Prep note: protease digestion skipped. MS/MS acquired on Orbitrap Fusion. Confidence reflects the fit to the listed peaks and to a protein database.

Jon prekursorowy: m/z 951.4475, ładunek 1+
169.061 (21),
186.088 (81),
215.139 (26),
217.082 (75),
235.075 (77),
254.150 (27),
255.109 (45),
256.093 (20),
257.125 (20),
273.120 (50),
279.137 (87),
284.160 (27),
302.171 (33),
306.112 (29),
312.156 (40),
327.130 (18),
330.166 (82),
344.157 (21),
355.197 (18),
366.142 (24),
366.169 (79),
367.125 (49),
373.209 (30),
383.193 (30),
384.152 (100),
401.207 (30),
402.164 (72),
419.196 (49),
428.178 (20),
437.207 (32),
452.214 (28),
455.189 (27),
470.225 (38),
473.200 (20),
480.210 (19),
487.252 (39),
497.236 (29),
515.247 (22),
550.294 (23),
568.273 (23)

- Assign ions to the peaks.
  279.137  y2
366.169  y3
437.207  y4
550.294  y5
186.088  b2
273.120  b3
402.164  b4
515.247  b5
215.139  y2-CH4SO
302.171  y3-CH4SO
373.209  y4-CH4SO
419.196  y4-H2O
384.152  b4-H2O
497.236  b5-H2O
568.273  b6-H2O
487.252  a5
217.082  internal SE
235.075  internal SM[+15.9949]
306.112  internal ASM[+15.9949]
312.156  internal SEI-H2O
330.166  internal SEI

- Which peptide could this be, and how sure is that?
  GQSEIASM[+15.9949]L
Assignment confidence: near certain
Could also be: none in contention

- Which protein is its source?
  KN motif and ankyrin repeat domain-containing protein 2 (KANK2, Q63ZY3), residues 817 to 825.

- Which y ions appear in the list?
  y2, y3, y4 and y5.